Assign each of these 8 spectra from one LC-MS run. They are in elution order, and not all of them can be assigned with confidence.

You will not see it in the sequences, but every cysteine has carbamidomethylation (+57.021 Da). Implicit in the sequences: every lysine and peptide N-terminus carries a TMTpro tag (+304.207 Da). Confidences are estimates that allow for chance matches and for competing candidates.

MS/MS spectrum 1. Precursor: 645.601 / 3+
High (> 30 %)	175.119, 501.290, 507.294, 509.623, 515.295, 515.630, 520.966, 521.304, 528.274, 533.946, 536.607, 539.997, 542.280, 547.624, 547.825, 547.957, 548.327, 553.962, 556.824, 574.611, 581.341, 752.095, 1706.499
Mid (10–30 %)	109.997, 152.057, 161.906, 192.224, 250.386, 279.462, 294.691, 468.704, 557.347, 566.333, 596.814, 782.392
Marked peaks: nothing assigned
Proposed peptide: unassigned

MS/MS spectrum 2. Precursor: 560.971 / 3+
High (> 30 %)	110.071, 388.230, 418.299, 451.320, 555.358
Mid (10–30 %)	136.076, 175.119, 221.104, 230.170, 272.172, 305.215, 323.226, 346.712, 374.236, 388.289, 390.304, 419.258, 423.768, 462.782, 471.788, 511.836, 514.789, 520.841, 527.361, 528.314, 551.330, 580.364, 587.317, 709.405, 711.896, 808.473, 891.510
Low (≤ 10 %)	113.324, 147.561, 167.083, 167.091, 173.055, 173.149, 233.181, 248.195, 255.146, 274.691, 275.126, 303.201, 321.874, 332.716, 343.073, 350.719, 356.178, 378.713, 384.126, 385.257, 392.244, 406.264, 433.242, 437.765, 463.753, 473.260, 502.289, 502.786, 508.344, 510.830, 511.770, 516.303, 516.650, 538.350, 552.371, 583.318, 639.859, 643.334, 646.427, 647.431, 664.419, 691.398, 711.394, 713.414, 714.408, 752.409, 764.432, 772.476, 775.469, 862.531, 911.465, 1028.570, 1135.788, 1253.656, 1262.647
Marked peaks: immonium H (110.071), b2 (555.358), b4-H3PO4^2 (388.230), y1 (451.320), b1 (418.299), prec-H3PO4^3 (528.314), cleaved tag (305.215), y3 (709.405), y4 (808.473), a2 (527.361), y6-H3PO4^2 (514.789), y2 (580.364), y5-H3PO4 (891.510), a1 (390.304), b3^2 (346.712), y7-H3PO4^2 (583.318), y3-H2O (691.398), b6-H3PO4^2 (502.289), y6-H3PO4 (1028.570), int. HH (275.126), a3 (664.419), b5-H3PO4^2 (437.765)
Proposed peptide: IHHT[Phospho]VEEK
Confidence in the match: 99%
Close rivals: none found
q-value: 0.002

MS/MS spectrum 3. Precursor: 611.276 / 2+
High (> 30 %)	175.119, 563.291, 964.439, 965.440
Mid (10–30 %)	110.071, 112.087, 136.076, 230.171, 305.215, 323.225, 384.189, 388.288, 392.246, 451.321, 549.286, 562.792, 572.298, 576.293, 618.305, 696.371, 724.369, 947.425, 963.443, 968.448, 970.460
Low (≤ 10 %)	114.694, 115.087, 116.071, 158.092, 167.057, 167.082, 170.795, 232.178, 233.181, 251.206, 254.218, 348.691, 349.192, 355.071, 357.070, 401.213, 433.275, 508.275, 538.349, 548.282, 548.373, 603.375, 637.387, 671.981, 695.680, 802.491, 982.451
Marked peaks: nothing assigned
Proposed peptide: no peptide assigned

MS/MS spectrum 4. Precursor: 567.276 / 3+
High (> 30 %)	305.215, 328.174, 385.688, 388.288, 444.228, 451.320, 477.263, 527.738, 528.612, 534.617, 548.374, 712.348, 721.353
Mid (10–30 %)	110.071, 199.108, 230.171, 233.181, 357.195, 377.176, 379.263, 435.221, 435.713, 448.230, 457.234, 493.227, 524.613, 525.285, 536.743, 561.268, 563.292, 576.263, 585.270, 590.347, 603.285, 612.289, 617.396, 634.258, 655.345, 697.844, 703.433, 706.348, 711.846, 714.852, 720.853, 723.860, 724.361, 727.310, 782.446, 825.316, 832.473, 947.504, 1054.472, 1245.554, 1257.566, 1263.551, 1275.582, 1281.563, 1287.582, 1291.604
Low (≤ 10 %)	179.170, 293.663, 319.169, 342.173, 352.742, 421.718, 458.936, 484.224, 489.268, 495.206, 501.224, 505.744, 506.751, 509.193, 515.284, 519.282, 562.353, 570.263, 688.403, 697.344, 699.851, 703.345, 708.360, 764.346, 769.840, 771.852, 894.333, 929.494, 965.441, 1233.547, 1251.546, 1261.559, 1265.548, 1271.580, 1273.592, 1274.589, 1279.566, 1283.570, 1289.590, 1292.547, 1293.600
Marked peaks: nothing assigned
Proposed peptide: unidentified

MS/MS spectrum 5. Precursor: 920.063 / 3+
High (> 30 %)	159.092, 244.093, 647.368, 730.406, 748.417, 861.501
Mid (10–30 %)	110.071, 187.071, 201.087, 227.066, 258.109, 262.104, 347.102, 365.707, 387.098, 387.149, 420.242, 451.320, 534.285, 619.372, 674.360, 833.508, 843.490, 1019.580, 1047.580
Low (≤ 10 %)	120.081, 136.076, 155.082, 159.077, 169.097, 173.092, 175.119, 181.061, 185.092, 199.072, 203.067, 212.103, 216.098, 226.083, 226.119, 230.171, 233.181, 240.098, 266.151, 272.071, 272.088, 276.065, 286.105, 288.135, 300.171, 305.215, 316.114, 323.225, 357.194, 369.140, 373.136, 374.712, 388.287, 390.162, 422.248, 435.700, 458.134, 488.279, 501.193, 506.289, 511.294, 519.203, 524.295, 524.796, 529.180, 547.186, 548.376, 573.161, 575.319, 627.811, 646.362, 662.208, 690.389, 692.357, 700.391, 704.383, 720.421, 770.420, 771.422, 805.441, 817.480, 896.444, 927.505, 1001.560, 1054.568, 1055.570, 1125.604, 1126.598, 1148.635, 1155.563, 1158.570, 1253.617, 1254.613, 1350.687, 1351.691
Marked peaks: nothing assigned
Proposed peptide: unassigned

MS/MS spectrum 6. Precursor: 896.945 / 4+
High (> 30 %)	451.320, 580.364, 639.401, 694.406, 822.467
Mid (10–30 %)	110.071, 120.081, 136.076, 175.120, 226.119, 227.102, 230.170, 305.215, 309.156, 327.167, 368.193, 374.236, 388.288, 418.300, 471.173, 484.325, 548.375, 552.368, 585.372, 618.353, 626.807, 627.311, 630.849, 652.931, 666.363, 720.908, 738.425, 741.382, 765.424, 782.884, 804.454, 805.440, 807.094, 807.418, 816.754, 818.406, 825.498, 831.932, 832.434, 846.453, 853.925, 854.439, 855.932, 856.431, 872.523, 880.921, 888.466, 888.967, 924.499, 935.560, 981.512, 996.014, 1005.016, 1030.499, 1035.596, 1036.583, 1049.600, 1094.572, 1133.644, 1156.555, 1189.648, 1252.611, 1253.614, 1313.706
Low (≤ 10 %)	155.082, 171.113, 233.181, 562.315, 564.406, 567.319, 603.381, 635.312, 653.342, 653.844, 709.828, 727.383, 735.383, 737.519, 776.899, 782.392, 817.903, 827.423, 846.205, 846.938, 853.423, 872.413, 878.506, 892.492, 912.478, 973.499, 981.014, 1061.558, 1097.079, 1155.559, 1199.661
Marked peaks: nothing assigned
Proposed peptide: unknown

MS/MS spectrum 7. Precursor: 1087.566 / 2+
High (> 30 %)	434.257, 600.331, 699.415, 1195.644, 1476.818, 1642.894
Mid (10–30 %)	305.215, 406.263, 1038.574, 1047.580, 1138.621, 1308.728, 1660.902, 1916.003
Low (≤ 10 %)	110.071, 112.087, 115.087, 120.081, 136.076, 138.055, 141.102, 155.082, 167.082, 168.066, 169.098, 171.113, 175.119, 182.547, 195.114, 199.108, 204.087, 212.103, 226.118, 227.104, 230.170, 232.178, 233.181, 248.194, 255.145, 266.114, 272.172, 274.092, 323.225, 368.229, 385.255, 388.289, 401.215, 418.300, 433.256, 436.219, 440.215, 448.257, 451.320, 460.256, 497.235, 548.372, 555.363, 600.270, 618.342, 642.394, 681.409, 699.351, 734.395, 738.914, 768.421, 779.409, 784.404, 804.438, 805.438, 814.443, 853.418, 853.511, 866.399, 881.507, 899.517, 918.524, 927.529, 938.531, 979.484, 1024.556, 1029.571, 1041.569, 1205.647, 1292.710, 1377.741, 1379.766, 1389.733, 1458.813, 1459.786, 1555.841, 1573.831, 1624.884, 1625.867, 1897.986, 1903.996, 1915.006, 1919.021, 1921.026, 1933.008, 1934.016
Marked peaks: nothing assigned
Proposed peptide: none found

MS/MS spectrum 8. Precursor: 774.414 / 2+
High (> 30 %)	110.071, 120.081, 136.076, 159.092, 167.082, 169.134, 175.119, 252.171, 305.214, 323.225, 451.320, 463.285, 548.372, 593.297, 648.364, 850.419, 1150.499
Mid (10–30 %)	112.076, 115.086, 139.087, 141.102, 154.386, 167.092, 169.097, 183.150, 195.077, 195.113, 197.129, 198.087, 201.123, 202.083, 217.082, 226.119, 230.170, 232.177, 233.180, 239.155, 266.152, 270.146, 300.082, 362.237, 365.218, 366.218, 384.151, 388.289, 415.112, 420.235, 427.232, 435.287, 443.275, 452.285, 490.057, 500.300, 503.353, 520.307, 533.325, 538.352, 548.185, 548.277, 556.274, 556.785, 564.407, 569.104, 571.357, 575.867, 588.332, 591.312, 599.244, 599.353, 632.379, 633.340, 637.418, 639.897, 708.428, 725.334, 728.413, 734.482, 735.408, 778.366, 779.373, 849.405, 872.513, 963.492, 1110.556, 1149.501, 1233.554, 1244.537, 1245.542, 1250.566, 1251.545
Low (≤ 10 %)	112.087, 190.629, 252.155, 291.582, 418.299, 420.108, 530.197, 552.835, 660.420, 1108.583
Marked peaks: nothing assigned
Proposed peptide: unidentified

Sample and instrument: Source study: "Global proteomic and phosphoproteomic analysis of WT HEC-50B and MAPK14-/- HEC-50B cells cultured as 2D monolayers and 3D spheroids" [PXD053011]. Organism: Homo sapiens. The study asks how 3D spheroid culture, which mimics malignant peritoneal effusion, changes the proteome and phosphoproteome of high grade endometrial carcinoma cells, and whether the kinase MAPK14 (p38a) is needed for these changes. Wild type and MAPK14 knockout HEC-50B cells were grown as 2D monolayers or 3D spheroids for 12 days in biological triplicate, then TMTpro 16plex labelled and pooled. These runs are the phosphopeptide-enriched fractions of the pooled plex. CSK lysis, reduction/alkylation, LysC/trypsin digestion, TMTpro 16plex labelling, pooling, high pH reversed-phase fractionation, Fe-NTA phosphopeptide enrichment; nanoLC on Aurora C18, 100 min gradient, Orbitrap Exploris 480 turboTMTpro, HCD. Enzyme: trypsin. Precursors were fragmented using HCD; instrument: Orbitrap Exploris 480.